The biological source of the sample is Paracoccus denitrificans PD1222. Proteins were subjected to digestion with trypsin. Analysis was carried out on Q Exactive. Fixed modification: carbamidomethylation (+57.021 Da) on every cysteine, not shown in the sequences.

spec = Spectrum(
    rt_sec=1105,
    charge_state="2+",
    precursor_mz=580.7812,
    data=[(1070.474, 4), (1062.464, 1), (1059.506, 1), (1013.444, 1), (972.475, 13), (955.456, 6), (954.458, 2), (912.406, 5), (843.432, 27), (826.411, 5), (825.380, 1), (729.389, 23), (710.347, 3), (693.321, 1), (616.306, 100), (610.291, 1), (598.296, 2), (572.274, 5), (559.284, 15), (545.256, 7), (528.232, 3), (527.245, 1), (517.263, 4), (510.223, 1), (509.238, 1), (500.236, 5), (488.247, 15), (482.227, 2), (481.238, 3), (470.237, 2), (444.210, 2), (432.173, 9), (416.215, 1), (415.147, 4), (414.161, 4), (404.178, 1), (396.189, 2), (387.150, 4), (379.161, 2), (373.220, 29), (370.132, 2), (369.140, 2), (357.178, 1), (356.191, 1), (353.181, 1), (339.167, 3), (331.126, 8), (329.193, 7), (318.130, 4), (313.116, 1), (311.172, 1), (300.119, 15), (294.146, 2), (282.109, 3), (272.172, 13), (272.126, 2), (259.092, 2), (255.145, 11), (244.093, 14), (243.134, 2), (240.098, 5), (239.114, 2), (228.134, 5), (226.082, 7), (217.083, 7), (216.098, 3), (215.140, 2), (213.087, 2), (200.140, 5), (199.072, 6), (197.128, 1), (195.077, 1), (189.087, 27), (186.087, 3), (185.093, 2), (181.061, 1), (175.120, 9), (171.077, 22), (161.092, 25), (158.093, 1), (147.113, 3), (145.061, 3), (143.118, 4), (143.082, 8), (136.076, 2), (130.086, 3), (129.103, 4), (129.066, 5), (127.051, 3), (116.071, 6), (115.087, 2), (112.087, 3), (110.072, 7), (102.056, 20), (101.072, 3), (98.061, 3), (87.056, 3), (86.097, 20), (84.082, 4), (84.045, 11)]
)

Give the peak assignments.
y1 +R	175.12
y2 +P	272.17
y3 +T	373.22
y4 +D	488.25
y5 +A	559.28
y6 +G	616.31
y7 +L	729.39
y8 +N	843.43
y9 +E	972.48
y10 +S	1059.51
b2 +TS	189.09
b3 +E	318.13
b4 +N	432.17
b5 +L	545.26
y1-NH3	158.09
y2-NH3	255.15
y3-NH3	356.19
y4-H2O	470.24
y6-H2O	598.30
y8-NH3	826.41
y9-H2O	954.46
y9-NH3	955.46
b2-H2O	171.08
b3-H2O	300.12
b4-H2O	414.16
b4-NH3	415.15
b5-H2O	527.25
b5-NH3	528.23
a2	161.09
a4	404.18
a5	517.26
int(GA-CO)	101.07
int(GA)	129.07
int(SE-H2O)	199.07
int(NL-CO)	200.14
int(EN-CO)	216.10
int(SE)	217.08
int(EN-H2O)	226.08
int(NL)	228.13
int(EN)	244.09
int(SEN-H2O)	313.12
int(SEN)	331.13
int(ENL-H2O)	339.17
int(ENL)	357.18
int(SENL)	444.21
imm E-H2O	84.05
imm L/I	86.10
imm N	87.06
imm E	102.06
imm R-NH3	112.09

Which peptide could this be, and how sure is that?
TSENLGADTPR
Est. probability: 0.99
Lower-ranked matches: none in contention

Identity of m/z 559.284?
At m/z 559.284 the ion is y5, which denotes the last 5 residues (ADTPR), charge 1+.

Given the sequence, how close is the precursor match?
The theoretical value, m/z 580.7807, yields a relative error of +0.8 ppm.

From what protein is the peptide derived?
Probable septum site-determining protein MinC (minC, A1BB80), residues 220 to 230.

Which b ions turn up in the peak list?
b2, b3, b4 and b5.